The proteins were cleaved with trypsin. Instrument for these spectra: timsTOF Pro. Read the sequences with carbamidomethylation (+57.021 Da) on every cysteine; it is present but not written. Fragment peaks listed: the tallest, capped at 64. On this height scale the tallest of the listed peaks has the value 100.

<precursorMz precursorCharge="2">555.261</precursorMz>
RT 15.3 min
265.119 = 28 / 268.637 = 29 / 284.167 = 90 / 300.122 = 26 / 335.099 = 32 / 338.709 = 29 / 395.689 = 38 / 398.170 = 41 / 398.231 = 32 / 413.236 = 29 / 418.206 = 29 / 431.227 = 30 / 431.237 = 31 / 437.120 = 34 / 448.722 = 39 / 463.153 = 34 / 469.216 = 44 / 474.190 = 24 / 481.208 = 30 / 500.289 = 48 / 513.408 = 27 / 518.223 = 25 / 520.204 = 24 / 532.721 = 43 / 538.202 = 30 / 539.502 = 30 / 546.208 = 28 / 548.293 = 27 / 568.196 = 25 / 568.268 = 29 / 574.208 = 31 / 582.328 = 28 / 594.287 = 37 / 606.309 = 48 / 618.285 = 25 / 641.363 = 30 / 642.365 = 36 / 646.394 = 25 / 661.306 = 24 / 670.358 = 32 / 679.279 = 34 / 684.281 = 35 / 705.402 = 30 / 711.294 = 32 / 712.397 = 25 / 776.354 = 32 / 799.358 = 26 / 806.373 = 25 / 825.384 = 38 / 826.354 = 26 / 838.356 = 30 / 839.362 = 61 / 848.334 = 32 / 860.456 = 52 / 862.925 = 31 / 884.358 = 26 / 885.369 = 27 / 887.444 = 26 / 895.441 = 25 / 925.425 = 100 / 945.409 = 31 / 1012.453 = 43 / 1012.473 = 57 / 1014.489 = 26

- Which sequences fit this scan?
  PSTETYFHK - fairly confident, 95%

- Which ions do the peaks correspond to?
  284.167 [y2]; 431.237 [y3]; 594.287 [y4]; 679.279 [b6]; 806.373 [y6-H2O]; 826.354 [b7]; 925.425 [y7]; 945.409 [b8-H2O]; 1012.473 [y8]

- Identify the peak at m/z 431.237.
  m/z 431.237, ion y3, the last 3 residues (FHK), charge 1+.

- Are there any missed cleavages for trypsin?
  It has none.

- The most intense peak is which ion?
  The peak at m/z 925.425 is y7: the last 7 residues (TETYFHK), charge 1+.

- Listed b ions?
  b6 and b7.